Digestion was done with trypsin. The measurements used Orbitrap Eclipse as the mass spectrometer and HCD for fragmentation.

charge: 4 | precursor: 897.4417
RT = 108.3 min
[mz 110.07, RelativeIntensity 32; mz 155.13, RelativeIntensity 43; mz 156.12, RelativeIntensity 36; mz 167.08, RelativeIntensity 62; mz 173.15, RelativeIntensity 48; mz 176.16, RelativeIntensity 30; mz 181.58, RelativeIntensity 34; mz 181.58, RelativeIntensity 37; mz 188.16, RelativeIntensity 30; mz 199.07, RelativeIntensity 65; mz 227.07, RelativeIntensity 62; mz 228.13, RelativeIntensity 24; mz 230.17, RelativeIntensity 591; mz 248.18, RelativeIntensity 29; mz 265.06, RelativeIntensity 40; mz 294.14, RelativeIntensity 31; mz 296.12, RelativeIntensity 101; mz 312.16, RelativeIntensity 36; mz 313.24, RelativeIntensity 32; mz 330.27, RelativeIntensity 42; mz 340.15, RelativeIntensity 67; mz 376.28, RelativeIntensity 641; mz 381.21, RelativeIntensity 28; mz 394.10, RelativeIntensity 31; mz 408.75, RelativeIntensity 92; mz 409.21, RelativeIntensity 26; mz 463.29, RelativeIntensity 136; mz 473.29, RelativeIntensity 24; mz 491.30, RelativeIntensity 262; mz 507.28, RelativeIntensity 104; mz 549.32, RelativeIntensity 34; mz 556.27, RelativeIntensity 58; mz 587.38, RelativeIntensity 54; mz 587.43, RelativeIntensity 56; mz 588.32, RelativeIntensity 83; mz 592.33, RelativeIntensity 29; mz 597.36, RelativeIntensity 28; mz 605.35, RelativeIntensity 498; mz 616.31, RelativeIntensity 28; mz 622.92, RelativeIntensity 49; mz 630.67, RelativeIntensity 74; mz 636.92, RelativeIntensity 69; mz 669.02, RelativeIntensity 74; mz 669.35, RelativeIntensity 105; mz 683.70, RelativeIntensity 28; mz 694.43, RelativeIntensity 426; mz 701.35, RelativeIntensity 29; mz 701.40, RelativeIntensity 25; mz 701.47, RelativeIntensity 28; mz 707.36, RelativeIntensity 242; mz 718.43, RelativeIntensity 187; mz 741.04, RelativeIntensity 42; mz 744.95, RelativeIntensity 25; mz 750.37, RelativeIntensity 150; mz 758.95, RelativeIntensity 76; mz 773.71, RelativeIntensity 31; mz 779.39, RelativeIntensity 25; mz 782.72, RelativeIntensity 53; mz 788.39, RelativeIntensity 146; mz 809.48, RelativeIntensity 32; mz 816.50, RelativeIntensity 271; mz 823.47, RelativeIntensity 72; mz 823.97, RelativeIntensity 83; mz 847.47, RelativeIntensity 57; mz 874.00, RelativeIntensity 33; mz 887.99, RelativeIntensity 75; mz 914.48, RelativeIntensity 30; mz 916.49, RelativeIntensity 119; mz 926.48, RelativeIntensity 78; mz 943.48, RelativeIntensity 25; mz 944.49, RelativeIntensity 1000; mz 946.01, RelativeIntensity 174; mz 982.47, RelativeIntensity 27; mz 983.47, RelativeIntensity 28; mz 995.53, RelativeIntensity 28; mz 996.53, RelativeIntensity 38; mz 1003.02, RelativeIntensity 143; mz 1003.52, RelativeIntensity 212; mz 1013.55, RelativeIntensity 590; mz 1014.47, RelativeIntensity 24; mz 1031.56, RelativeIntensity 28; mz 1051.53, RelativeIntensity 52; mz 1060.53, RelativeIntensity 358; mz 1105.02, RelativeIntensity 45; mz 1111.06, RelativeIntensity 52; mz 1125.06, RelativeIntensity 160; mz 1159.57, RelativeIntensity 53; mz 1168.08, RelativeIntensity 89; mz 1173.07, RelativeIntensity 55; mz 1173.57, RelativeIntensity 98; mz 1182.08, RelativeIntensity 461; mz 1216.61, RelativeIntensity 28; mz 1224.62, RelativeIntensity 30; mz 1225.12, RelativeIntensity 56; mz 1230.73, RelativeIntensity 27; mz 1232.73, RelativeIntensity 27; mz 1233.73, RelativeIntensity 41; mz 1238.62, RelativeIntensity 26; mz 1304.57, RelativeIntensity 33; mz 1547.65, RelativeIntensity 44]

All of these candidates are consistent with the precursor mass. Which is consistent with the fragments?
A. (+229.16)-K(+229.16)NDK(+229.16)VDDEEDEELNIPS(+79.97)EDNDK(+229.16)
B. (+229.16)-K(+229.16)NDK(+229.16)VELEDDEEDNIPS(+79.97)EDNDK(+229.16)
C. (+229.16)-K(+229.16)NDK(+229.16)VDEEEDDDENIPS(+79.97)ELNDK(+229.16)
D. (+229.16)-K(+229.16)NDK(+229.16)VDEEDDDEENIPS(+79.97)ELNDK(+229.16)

The answer is C, (+229.16)-K(+229.16)NDK(+229.16)VDEEEDDDENIPS(+79.97)ELNDK(+229.16). b and y ions matched in the spectrum: 13 for A, 9 for B, 30 for C and 26 for D.

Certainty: 0.99
Annotated peaks:
mz,ion
376.28,y1
230.17,cleaved tag
1013.55,y7-H3PO4
605.35,y3
1182.08,b14^2
694.43,b6^2
1060.53,b12^2
816.50,b3
491.30,y2
707.36,b12^3
1003.52,b11^2+i
718.43,y4
1125.06,b13^2
750.37,b13^3
788.39,b14^3
1003.02,b11^2
463.29,b6^3
916.49,y6-H3PO4
669.35,b11^3+i
507.28,y7-H3PO4^2
1173.57,b14-NH3^2
408.75,b3^2
823.97,b8^2+i
588.32,y3-NH3
758.95,b7^2
887.99,b9^2
630.67,b10^3
669.02,b11^3
823.47,b8^2
636.92,b5^2
556.27,y7^2
847.47,y5
587.43,b1
1173.07,b14-H2O^2
587.38,b4^2
1051.53,b12-H2O^2
265.06,internal PS(+79.97)
549.32,b8^3
394.10,internal PS(+79.97)E
592.33,b9^3
701.47,b2
1238.62,b15^2
701.40,y4-NH3
473.29,y2-H2O
228.13,internal NI
1014.47,y6